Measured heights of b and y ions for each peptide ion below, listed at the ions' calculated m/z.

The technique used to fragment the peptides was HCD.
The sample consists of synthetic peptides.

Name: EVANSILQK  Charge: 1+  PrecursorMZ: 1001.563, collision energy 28
147.113 6 y1
229.118 6 b2
275.171 19 y2
300.155 6 b3
388.255 100 y3
414.198 12 b4
501.230 42 b5
501.340 20 y4
588.372 34 y5
614.314 47 b6
702.414 31 y6
727.398 22 b7
773.452 37 y7
855.457 15 b8
872.520 7 y8

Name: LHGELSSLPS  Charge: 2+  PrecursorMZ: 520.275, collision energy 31
106.050 5 y1
203.103 100 y2
251.150 4 b2
316.187 1 y3
437.214 4 b4
550.298 5 b5
637.330 3 b6
724.362 8 b7
837.446 15 b8

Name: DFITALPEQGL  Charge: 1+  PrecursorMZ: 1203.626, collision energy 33
132.102 5 y1
189.123 4 y2
263.103 19 b2
317.182 31 y3
376.187 15 b3
446.225 4 y4
477.234 9 b4
543.277 100 y5
548.271 21 b5
656.361 12 y6
661.356 5 b6

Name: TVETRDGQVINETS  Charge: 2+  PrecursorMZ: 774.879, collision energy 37
106.050 13 y1
201.123 38 b2
207.098 36 y2
330.166 5 b3
336.140 3 y3
444.215 8 b8^2+
450.183 4 y4
493.749 6 b9^2+
587.315 11 b5
671.833 4 b12^2+
702.342 18 b6
759.363 12 b7
887.422 84 b8
986.490 100 b9
1099.574 42 b10
1118.544 3 y10
1213.617 23 b11
1219.591 7 y11
1342.660 8 b12
1348.634 12 y12

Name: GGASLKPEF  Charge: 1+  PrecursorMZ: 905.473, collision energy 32
186.087 16 b3
273.119 100 b4
386.203 79 b5
392.182 55 y3
514.298 15 b6
520.277 54 y4
611.351 19 b7
740.394 15 b8

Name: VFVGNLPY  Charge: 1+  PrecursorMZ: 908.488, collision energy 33
182.081 1 y1
247.144 51 b2
279.134 100 y2
346.213 10 b3
392.218 12 y3
403.234 5 b4
517.277 19 b5
630.361 38 b6

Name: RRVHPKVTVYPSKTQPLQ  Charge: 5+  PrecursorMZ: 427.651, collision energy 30
147.076 100 y1
157.108 1 b2^2+
216.135 6 b5^3+
260.160 5 y2
275.172 14 b4^2+
291.856 4 b7^3+
325.538 8 b8^3+
357.213 9 y3
358.561 28 b9^3+
387.746 21 b6^2+
412.916 36 b10^3+
437.280 31 b7^2+
445.267 23 b11^3+
449.753 3 y8^2+
474.277 22 b12^3+
487.804 22 b8^2+
516.976 4 b13^3+
537.338 95 b9^2+
549.337 6 b4
550.658 8 b14^3+
593.344 14 b15^3+
618.870 91 b10^2+
667.396 3 b11^2+
710.912 10 b12^2+
774.960 4 b13^2+